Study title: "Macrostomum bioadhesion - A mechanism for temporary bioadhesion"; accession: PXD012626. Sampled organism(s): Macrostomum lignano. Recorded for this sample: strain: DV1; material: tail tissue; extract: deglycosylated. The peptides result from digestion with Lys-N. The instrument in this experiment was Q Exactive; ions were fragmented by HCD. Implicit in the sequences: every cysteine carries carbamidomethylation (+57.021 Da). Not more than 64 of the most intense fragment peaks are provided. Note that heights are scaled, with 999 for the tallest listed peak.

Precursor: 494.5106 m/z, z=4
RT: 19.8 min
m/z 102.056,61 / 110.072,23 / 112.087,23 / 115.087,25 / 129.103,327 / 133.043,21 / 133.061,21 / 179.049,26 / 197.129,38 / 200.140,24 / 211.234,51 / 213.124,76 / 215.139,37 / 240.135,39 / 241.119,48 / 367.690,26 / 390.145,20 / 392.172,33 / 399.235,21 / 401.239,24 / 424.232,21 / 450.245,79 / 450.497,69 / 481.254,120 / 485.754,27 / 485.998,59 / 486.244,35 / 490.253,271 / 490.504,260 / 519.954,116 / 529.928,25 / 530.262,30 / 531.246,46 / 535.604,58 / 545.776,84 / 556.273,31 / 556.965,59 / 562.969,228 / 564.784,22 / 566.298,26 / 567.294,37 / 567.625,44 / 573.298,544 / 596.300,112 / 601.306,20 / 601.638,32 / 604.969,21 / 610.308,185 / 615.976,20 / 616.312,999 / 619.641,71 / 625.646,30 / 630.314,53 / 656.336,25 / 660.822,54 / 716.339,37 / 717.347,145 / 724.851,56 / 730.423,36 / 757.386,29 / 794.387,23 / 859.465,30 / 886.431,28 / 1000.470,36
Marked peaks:
- 179.05: y(1)+ +C
- 392.17: y(3)+ +GR
- 367.69: y(6)++ +SVR
- 424.23: y(7)++ +I
- 481.25: y(8)++ +N
- 545.78: y(9)++ +E
- 596.30: y(10)++ +T
- 660.82: y(11)++ +E
- 724.85: y(12)++ +Q
- 535.60: y(13)+++ +R
- 573.30: y(14)+++ +I
- 616.31: y(15)+++ +E
- 564.78: b(9)++
- 530.26: y(4)-H2O+
- 531.25: y(4)-NH3+
- 630.31: y(5)-NH3+
- 717.35: y(6)-NH3+
- 716.34: y(12)-NH3++
- 794.39: y(13)-NH3++
- 240.14: b(2)-H2O+
- 241.12: b(2)-NH3+
- 556.27: b(9)-NH3++
- 656.34: b(11)-NH3++
- 490.25: prec-NH3++++
- 399.24: internal-EIR
- 102.06: immonium E
- 112.09: immonium R-NH3
- 133.04: immonium C(cam)
- 490.50: prec-NH3++++ M+1
Sequences that fit:
#1 KEIRQETENISVRGRC - 0.99
PTMs: only the fixed ones | Formula: C79H139N29O28S | Precursor mass error: +3.4 ppm | Bond coverage: 12 of 15 | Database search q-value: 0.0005